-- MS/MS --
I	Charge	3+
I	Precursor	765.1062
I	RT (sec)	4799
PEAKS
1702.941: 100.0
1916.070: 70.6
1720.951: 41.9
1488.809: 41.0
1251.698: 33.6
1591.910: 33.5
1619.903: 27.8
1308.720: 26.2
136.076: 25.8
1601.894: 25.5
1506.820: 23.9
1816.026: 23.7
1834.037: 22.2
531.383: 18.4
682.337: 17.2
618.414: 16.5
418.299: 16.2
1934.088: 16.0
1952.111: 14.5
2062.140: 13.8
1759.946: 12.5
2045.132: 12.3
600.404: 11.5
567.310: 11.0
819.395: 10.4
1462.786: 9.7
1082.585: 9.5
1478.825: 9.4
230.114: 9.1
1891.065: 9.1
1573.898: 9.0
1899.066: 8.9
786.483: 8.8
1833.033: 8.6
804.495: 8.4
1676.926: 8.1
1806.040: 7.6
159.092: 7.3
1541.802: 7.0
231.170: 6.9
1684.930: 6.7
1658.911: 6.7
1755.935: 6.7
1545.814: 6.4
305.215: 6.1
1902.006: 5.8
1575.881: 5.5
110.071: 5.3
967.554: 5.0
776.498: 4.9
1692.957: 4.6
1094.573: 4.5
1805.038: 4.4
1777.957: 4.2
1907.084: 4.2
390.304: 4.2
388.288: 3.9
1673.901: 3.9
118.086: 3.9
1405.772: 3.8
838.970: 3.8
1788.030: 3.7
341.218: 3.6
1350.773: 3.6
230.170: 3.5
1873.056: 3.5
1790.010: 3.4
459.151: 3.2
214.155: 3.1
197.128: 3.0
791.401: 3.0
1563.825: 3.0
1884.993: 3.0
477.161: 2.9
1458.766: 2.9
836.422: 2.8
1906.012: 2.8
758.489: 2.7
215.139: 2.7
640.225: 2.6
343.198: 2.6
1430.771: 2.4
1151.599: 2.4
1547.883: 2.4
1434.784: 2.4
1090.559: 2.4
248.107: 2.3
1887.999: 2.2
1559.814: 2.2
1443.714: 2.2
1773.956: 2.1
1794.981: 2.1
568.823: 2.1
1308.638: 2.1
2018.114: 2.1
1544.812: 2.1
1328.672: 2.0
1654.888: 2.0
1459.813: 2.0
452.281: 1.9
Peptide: [TMTpro]-FDDHK[TMTpro]GPTITLTQIV (99%)
Precursor mass error: -0.3 ppm
Share of listed intensity explained: 52%
Backbone bonds with an ion: 13 of 14
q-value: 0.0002
From protein: ATPase H+ transporting accessory protein 1 (Atp6ap1, A0A8I6ADV4)
Organism: Rattus norvegicus
Observed mass: 2292.297 Da
Stretches of unproven order: T12-Q13
Identified fragments:
110.071 → H immonium
118.086 → y1+
197.128 → int. TI-H2O
215.139 → int. TI
230.114 → int. TQ
231.170 → y2+
305.215 → cleaved tag
341.218 → y3-H2O+
343.198 → int. LTQ
452.281 → b1+
567.310 → b2+
682.337 → b3+
791.401 → a4+
819.395 → b4+
1251.698 → b5+
1308.720 → b6+
1405.772 → b7+
1478.825 → a8+
1488.809 → b8-H2O+
1506.820 → b8+
1591.910 → a9+
1601.894 → b9-H2O+
1619.903 → b9+
1692.957 → a10+
1702.941 → b10-H2O+
1720.951 → b10+
1806.040 → a11+
1816.026 → b11-H2O+
1834.037 → b11+
2045.132 → b13-H2O+

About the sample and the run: The biological source of the sample is Rattus norvegicus. Sample conditions: material: hippocampus; time: aged (70 weeks old at start); tmt mix: ethanol gavage and water gavage rats; fraction: 8. Enzymatic digestion was performed using trypsin. Acquisition instrument: Q Exactive HF.